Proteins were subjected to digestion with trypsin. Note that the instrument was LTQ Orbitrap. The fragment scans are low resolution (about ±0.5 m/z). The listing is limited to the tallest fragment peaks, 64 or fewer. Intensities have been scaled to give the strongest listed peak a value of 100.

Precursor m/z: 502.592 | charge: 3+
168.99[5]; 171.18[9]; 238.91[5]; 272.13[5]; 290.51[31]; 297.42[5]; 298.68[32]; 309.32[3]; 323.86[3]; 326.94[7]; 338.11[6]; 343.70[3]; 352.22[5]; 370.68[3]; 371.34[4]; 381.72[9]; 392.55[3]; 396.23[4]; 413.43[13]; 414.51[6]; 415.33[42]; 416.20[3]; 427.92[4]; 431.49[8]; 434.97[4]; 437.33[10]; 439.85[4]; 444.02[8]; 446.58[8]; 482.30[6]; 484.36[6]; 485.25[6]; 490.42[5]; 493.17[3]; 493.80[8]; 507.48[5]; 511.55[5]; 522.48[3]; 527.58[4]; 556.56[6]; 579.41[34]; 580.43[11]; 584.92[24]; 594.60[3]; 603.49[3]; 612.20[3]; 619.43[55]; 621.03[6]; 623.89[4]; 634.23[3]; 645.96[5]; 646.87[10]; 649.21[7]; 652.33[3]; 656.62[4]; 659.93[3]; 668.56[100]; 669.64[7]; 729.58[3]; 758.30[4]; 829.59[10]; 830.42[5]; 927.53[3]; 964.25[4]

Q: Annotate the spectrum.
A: 668.56 = y12(2+), 619.43 = y12-H3PO4(2+), 579.41 = y5, 290.51 = y5(2+), 584.92 = y11(2+), 413.43 = y12-H3PO4(3+), 580.43 = y5 isotope, 829.59 = b9-H3PO4, 171.18 = b2, 444.02 = y8(2+), 482.30 = y4, 338.11 = b3, 556.56 = y10(2+), 830.42 = b9-H3PO4 isotope, 272.13 = y2, 927.53 = b9

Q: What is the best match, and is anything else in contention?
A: {"AVS[+79.9663]GPQAHVPPLPR": "99%"}

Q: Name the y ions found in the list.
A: y2, y4, y5, y8, y10, y11 and y12.

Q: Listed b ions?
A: b2, b3 and b9.

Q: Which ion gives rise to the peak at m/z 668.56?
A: At m/z 668.56: y12(2+), corresponding to the last 12 residues (SGPQAHVPPLPR), charge 2+.

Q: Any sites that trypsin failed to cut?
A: None present.